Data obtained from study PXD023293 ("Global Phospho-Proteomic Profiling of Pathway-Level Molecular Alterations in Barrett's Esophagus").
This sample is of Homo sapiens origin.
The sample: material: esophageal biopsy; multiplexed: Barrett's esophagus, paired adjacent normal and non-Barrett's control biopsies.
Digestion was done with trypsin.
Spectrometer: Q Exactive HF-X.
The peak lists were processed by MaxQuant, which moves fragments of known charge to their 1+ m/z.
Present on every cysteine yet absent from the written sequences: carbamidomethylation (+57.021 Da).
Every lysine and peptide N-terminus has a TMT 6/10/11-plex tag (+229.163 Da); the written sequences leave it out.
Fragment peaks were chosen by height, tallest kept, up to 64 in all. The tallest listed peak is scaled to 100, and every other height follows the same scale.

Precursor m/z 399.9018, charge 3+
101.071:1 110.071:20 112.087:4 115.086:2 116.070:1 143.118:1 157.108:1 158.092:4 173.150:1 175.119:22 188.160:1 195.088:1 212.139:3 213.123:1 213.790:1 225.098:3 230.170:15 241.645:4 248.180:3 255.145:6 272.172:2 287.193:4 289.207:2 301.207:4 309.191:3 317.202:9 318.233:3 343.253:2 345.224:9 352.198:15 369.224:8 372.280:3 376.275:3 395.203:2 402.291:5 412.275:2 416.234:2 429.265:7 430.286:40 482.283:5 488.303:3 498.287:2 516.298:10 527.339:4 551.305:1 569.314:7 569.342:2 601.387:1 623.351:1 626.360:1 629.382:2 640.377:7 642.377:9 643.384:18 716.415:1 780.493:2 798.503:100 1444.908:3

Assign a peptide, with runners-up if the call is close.
1. AQSLSHGLR, probability 99%

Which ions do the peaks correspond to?
101.071	imm Q
110.071	imm H
112.087	imm R-NH3
157.108	y1-H2O+
158.092	y1-NH3+
175.119	y1+
230.170	cleaved tag
241.645	y4++
301.207	b1+
345.224	y3+
395.203	int LSHG
429.265	b2+
482.283	y4+
488.303	a3+
498.287	b3-H2O+
516.298	b3+
551.305	y5-H2O+
569.314	y5+
601.387	a4+
629.382	b4+
716.415	b5+